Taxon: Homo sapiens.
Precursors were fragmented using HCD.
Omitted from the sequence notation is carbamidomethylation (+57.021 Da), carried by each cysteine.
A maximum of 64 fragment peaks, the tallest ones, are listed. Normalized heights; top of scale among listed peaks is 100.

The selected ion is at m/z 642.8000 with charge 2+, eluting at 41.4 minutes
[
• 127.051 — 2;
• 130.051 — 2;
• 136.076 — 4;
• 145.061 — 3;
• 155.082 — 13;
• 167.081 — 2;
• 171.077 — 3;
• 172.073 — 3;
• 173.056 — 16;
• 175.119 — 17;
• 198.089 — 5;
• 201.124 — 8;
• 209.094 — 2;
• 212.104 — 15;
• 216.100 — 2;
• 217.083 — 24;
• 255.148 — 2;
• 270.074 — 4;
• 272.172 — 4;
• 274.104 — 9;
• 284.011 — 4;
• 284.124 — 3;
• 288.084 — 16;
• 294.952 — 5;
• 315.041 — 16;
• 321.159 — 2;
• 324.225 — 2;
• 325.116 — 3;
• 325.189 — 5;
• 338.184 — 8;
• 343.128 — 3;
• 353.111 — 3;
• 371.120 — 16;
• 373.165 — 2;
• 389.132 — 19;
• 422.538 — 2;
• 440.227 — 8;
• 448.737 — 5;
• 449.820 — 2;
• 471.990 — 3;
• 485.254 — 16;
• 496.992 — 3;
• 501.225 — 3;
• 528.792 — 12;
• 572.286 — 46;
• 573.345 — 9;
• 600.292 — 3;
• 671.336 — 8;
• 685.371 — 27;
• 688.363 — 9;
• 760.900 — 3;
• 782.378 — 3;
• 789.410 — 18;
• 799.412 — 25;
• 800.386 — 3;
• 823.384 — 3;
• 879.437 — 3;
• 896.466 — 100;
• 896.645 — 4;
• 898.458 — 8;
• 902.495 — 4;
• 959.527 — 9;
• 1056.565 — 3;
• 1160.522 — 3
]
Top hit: N[+0.9840]GDTPNLSFYR (confidence 0.99)
Mods: deamidation on N1; Calculated mass: 1283.5782 Da; Protein match: Opioid growth factor receptor (OGFR, Q9NZT2)
Peak assignments: y7 at 896.47, y4 at 572.29, y5 at 685.37, y6 at 799.41, int. DT at 217.08, b4 at 389.13, y1 at 175.12, b3 at 288.08, b4-H2O at 371.12, b2 at 173.06, y3 at 485.25, int. PN at 212.10, int. GDT at 274.10, y2 at 338.18, y7-NH3^2+ at 440.23, int. LS at 201.12, int. PNL at 325.19, y7^2+ at 448.74, b3-H2O at 270.07, Imm-Y at 136.08, y7-NH3 at 879.44, a2 at 145.06, y2-NH3 at 321.16